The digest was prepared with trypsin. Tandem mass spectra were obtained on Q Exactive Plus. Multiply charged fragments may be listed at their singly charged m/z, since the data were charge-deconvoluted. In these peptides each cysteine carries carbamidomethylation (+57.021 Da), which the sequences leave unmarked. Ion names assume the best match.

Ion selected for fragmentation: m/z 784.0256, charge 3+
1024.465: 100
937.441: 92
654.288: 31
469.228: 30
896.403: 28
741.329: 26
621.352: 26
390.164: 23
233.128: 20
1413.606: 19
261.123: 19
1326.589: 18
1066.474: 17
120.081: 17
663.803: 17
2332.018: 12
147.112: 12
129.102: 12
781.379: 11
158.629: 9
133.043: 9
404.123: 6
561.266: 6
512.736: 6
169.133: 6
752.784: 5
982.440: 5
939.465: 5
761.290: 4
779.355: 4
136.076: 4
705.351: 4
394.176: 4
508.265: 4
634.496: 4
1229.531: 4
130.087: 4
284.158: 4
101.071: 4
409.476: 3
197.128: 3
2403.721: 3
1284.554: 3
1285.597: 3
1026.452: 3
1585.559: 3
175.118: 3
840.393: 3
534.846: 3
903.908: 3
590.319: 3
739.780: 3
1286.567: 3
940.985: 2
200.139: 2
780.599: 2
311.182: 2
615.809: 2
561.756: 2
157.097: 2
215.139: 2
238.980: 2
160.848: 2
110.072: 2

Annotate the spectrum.
- 1024.47: b8
- 937.44: y8
- 654.29: y5
- 469.23: y8 2+
- 896.40: b7
- 741.33: y6
- 621.35: b5
- 390.16: PYE internal
- 233.13: PY-CO internal
- 1413.61: b11
- 261.12: PY internal
- 1326.59: y11
- 1066.47: y9
- 120.08: immonium F
- 663.80: y11 2+
- 147.11: y1
- 129.10: y1-H2O
- 781.38: b6
- 133.04: immonium C(cam)
- 404.12: CDQ internal
- 561.27: b9 2+
- 512.74: b8 2+
- 169.13: PV-CO internal
- 136.08: immonium Y
- 394.18: y3
- 508.27: b4
- 1229.53: y10
- 130.09: y1-NH3
- 284.16: PVS internal
- 101.07: immonium Q
- 197.13: PV internal
- 840.39: y7
- 311.18: b5 2+

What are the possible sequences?
RGFFICDQPYEPVSPYSCK - 99%

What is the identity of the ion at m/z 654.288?
That peak, m/z 654.288, is y5: the last 5 residues (PYSCK), charge 1+.

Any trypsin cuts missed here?
1, located after R1.